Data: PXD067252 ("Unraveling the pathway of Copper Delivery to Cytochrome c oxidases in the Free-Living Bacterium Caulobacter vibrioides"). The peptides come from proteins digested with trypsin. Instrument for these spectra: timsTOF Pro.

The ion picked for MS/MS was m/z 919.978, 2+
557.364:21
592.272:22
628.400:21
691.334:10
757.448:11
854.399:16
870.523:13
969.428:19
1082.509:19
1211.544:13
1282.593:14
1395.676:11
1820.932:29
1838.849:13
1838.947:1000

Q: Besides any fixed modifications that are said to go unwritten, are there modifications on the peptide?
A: No modifications to list.

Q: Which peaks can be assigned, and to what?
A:
  557.364 b5
  592.272 y6
  628.400 b6
  691.334 y7
  757.448 b7
  854.399 y8
  870.523 b8
  969.428 y9
  1082.509 y10
  1211.544 y11
  1282.593 y12
  1395.676 y13
  1838.947 precursor

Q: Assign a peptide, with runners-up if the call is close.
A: {"KTLTLAEIDYVSGGSER": "high"}

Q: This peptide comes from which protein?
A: Killing protein CdzD (cdzD, A0A0H3J1I9), residues 2 to 18.

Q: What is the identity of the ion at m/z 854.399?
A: m/z 854.399 = y8; the last 8 residues (YVSGGSER), charge 1+.